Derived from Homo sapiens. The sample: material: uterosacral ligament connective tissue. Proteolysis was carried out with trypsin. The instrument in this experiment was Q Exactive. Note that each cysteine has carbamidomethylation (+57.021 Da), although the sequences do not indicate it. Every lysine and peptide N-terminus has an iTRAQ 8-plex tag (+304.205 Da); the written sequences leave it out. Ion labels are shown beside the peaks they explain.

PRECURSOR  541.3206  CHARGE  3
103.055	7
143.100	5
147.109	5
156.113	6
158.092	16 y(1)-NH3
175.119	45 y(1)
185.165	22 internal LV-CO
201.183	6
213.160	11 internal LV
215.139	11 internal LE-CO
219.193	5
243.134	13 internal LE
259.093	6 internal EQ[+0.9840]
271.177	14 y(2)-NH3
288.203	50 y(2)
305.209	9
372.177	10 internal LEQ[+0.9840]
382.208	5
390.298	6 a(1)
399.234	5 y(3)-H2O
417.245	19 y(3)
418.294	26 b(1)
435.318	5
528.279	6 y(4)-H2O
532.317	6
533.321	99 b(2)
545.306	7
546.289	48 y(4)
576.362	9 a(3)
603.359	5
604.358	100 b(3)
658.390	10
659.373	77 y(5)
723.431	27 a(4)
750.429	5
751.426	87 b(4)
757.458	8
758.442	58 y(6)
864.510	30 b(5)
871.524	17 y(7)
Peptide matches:
1. LDAFLVLEQ[+0.9840]LR (prob. 0.99)
Formula: C68[13C]7H124N17[15N]O21; Calculated monoisotopic mass: 1620.9394 Da; Precursor error: +0.4 ppm; Bond coverage: 10 of 10; Protein: Myosin-11 (MYH11, P35749); Location: 690-700; Protein's organism: Homo sapiens; Order taken from the database: none